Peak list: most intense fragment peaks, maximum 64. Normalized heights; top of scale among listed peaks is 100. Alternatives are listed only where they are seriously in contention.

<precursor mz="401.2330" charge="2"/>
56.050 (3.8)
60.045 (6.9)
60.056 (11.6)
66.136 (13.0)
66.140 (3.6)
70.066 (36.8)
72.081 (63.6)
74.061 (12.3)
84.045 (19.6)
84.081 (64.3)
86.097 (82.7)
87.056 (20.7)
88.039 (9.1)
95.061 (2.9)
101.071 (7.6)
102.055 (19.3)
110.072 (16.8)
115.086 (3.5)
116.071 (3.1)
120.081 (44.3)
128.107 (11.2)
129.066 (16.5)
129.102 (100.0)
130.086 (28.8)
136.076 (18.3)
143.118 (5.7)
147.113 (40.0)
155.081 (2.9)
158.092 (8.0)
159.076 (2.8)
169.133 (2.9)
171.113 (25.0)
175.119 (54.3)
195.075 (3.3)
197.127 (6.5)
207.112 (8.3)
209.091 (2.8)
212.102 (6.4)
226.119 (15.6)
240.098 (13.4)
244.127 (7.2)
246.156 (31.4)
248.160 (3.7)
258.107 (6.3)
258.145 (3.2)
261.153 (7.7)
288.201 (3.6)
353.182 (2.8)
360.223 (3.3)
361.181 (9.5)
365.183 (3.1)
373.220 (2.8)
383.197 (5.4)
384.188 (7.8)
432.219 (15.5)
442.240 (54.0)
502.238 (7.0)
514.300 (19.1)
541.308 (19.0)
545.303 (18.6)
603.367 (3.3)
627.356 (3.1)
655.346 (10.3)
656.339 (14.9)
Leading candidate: KQIADAR
ID confidence: probable
Competing matches: n/a
PTMs: none | Molecular formula: C33H60N12O11 | Monoisotopic mass: 800.4505 Da | Share of listed intensity explained: 33% | Source protein: Guanine nucleotide-binding protein G(I)/G(S)/G(T) subunit beta-3 (GNB3, P16520) | Position in protein: 16-22 | Observed mass: 800.451 Da | Stretches of unproven order: K1-Q2
Assignments:
84.045,Q-NH3 immonium
84.081,K-NH3 immonium
86.097,L/I immonium
88.039,D immonium
101.071,Q immonium
158.092,y(1)-NH3
175.119,y(1)
246.156,y(2)
258.107,ADA internal
361.181,y(3)
432.219,y(4)
545.303,y(5)
655.346,y(6)-H2O
656.339,y(6)-NH3

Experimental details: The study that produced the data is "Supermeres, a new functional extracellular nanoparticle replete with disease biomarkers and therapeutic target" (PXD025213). Material from Homo sapiens was analysed. Digestion was done with trypsin. The instrument in this experiment was Q Exactive Plus; ions were fragmented by HCD.